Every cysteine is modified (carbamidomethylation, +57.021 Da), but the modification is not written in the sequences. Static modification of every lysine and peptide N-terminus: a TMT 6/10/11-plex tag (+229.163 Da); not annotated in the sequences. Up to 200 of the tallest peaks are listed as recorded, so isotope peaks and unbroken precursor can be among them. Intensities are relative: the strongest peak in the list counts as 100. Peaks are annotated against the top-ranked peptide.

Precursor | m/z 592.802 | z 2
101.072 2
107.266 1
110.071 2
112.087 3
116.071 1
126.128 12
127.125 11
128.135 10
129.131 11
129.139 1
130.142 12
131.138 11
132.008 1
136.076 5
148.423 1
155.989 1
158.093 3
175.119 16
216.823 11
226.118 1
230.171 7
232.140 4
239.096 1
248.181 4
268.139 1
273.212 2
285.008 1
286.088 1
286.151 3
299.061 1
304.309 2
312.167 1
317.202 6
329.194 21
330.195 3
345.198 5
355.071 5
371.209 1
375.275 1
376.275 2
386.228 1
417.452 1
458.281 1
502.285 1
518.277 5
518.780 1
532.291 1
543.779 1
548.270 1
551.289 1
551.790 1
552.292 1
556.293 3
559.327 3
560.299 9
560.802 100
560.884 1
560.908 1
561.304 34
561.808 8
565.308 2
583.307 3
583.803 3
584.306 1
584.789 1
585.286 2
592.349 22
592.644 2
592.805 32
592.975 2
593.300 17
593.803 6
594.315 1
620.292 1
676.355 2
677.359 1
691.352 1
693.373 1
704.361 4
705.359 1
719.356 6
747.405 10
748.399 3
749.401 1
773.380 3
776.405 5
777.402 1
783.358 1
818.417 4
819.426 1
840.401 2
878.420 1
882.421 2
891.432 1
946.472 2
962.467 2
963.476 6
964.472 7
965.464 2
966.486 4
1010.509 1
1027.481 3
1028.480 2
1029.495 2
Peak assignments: immonium Q (101.07), immonium R-NH3 (112.09), reporter ion (126.13), reporter ion (127.13), reporter ion (128.14), reporter ion (129.13), reporter ion (129.14), reporter ion (130.14), reporter ion (131.14), immonium Y (136.08), y1-NH3 (158.09), y1 (175.12), intact tag (230.17), y2-NH3 (286.15), a1 (317.20), b1 (345.20), b3-CH4SO (556.29), precursor-CH4SO^2 (560.80), precursor-CH4SO^2 13C (561.30), precursor-CH4SO^2 13C2 (561.81), y4 (565.31), precursor^2 (592.81), b3 (620.29), y5-NH3 (676.36), y5-NH3 13C (677.36), y5 (693.37), b4-CH4SO (719.36), y6-CH4SO (776.41), y6-CH4SO 13C (777.40), b4 (783.36), y6 (840.40), b5 (882.42)
Rank 1: DM[+15.9949]QYVQR
Conf.: secure, 99%
Close rivals: none in contention
Theoretical neutral mass: 1183.5858 Da
Measured neutral mass: 1183.589 Da

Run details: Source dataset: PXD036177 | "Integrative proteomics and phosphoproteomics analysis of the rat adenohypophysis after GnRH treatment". Taxon: Rattus norvegicus. Peptides were generated by digestion with trypsin. Peptides were fragmented with HCD and the spectra were recorded on Q Exactive HF.